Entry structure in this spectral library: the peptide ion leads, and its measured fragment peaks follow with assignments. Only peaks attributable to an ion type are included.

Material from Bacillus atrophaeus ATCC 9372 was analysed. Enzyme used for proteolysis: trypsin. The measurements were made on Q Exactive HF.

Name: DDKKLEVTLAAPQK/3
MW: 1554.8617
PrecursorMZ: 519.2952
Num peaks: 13
129.102 44 y1-H2O
147.113 16 y1
203.066 9 a2
231.061 9 b2
258.145 8 y2-NH3
354.215 7 y3-H2O
372.224 100 y3
443.260 40 y4
514.297 71 y5
627.382 36 y6
728.430 34 y7
828.448 10 b7
929.487 7 b8
Probability: 99%

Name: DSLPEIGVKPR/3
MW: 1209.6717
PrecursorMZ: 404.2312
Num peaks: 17
84.081 32 imm. K-NH3
86.097 100 imm. L/I
88.040 9 a1
175.071 22 a2
175.119 11 y1
199.108 24 internal PE-CO
203.066 12 b2
227.102 44 internal PE
272.170 11 y2
278.681 8 y5++
335.224 14 y6++
340.188 10 internal LPE
400.265 11 y3
448.271 75 y8++
556.355 46 y5
669.440 49 y6
798.484 20 y7
Probability: 99%

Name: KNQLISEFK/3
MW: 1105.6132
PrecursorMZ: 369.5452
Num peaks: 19
84.045 3 imm. E-H2O
84.081 44 imm. K-NH3
86.097 100 imm. L/I
120.081 23 imm. F
129.102 32 y1-H2O
130.086 17 y1-NH3
147.113 27 y1
189.085 3 internal SE-CO
217.082 8 internal SE
243.107 5 internal NQ
294.181 25 y2
354.176 5 b3-NH3
356.189 4 internal NQL
371.203 13 b3
405.212 4 y3-H2O
467.263 8 b4-NH3
484.285 13 b4
510.255 26 y4
623.343 4 y5
Probability: 99%

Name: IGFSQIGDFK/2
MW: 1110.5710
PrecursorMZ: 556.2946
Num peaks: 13
84.045 7 imm. Q-NH3
84.081 13 imm. K-NH3
86.097 100 imm. L/I
101.071 5 imm. Q
120.081 33 imm. F
129.102 19 y1-H2O
147.113 5 y1
171.112 6 b2
294.181 9 y2
466.233 5 y4
579.316 6 y5
794.399 5 y7
998.493 9 y9
Probability: 99%

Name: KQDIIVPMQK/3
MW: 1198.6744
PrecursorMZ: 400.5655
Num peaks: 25
84.045 13 imm. Q-NH3
84.081 50 imm. K-NH3
86.097 93 imm. L/I
101.071 13 imm. Q
104.053 25 imm. M
120.081 12 b2-H2O++
129.102 33 y1-H2O
130.086 9 y1-NH3
147.112 13 y1
201.105 9 internal PM-CO
229.099 11 internal PM
239.150 11 b2-H2O
240.133 13 b2-NH3
252.136 34 y4++
257.160 27 b2
258.144 35 y2-NH3
275.171 20 y2
357.159 27 internal PMQ
372.186 16 b3
406.210 20 y3
468.244 9 b4-NH3
485.271 49 b4
503.264 100 y4
570.362 18 a5
598.355 61 b5
Probability: 99%